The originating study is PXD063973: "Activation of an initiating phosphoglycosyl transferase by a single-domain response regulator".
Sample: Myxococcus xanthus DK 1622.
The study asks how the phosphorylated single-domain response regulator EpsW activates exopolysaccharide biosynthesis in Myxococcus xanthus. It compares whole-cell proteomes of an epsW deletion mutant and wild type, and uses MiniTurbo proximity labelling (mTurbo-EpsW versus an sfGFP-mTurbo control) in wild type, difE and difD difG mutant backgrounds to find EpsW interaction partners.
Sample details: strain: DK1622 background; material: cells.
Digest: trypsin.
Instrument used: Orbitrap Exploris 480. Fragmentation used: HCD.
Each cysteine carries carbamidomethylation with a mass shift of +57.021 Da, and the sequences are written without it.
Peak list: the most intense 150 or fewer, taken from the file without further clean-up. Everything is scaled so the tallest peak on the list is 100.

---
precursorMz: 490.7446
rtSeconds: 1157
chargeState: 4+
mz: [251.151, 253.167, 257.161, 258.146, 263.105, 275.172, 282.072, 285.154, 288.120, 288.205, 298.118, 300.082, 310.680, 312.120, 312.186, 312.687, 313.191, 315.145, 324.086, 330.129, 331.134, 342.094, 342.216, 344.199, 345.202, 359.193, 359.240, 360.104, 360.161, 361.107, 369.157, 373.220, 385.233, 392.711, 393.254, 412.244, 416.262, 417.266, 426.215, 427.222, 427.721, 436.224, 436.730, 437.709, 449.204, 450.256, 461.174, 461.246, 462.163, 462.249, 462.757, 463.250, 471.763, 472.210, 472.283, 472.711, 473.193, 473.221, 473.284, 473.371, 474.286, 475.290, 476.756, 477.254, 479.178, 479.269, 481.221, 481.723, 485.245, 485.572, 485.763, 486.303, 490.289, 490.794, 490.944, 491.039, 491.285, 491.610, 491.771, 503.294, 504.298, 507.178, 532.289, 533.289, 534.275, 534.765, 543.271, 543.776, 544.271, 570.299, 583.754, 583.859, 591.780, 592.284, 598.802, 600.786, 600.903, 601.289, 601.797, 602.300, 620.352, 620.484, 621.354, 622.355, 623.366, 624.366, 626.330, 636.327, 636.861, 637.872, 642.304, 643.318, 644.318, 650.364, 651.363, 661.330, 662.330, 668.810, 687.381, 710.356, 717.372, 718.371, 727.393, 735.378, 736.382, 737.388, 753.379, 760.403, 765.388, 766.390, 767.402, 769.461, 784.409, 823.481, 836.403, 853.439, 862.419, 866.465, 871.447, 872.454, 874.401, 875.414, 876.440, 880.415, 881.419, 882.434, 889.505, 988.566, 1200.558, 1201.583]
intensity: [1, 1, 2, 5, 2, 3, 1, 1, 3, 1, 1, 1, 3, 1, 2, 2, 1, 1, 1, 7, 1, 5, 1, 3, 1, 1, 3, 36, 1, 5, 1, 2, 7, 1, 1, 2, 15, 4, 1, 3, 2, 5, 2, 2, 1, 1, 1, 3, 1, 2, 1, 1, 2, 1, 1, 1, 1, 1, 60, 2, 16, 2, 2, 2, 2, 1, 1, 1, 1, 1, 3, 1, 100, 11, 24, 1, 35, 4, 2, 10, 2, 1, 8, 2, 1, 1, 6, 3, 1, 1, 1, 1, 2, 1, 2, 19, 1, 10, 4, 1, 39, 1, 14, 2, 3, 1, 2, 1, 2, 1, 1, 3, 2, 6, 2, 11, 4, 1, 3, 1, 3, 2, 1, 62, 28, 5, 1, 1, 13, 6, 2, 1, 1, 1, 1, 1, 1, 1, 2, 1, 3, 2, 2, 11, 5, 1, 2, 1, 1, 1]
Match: KVNHFTGSVDDVEAWQK 0.99
PTMs: none | Formula: C87H130N24O28 | Calculated mass: 1958.9486 Da | Precursor mass error: +0.3 ppm | Share of listed intensity explained: 16% | Backbone bonds with an ion: 13 of 16 | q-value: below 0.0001 | Source protein: 2-oxoadipate dioxygenase/decarboxylase (MXAN_0331, Q1DFG8) | Residues: 159-175 | Order not fixed by the main ion series: K1-N3, Q16-K17
Matched peaks: 257.161 y2-H2O, 258.146 y2-NH3, 275.172 y2, 342.216 b3, 392.711 b7++, 427.222 b8-H2O++, 427.721 b8-H2O++ 13C, 436.224 b8++, 436.730 b8++ 13C, 461.246 y3, 462.249 y3 13C, 463.250 y3 13C2, 476.756 b9-H2O++, 477.254 b9-H2O++ 13C, 479.269 b4, 485.763 b9++, 532.289 y4, 533.289 y4 13C, 534.275 b10-H2O++, 534.765 b10-NH3++, 543.271 b10++, 543.776 b10++ 13C, 591.780 b11-H2O++, 592.284 b11-H2O++ 13C, 600.786 b11++, 601.289 b11++ 13C, 626.330 b5, 643.318 y5-H2O, 644.318 y5-H2O 13C, 661.330 y5, 662.330 y5 13C, 710.356 b6-NH3, 727.393 b6, 760.403 y6, 784.409 b7, 853.439 b8-H2O, 871.447 b8, 872.454 b8 13C, 1200.558 b11
Another precursor seems to contribute: DEDFGGLAR/2 at m/z 490.23, with 359.240 y3, 360.104 b3, 416.262 y4, 473.284 y5, 620.352 y6, 735.378 y7